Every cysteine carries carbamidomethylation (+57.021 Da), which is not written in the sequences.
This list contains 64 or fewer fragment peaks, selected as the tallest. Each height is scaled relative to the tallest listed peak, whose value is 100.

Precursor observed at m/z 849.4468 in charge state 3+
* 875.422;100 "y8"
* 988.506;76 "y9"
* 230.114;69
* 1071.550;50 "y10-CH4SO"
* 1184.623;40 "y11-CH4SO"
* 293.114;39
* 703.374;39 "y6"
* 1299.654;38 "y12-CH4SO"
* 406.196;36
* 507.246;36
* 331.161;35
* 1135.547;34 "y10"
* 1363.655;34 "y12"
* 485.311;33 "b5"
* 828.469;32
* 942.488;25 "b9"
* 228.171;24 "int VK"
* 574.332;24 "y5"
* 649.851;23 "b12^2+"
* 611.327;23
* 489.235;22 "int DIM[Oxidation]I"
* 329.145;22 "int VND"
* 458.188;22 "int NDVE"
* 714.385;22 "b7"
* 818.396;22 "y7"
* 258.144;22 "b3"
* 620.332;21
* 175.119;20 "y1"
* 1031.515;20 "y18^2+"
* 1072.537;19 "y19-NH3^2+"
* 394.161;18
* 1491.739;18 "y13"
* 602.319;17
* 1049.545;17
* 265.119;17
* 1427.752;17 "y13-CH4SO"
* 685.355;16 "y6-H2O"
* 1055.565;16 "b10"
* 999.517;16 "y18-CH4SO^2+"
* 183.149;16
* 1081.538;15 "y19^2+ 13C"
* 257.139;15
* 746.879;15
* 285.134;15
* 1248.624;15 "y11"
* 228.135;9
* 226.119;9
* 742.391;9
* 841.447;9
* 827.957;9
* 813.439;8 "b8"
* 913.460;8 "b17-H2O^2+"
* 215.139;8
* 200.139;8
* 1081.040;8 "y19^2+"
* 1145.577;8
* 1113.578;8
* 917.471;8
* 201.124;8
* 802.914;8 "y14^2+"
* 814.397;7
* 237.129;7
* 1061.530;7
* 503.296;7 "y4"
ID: SAVKVNDVEIKDIM[Oxidation]IGDEASQLR, probability 99%
Modifications: oxidation on M14 | Elemental formula: C107H184N30O39S | Calculated monoisotopic mass: 2545.3058 Da | Residues whose order the peaks leave open: S1-V3, N6-D7, S20-L22

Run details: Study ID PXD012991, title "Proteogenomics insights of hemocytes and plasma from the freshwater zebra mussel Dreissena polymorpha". The analysed material came from Dreissena polymorpha. Protease used: trypsin. The data come from Q Exactive.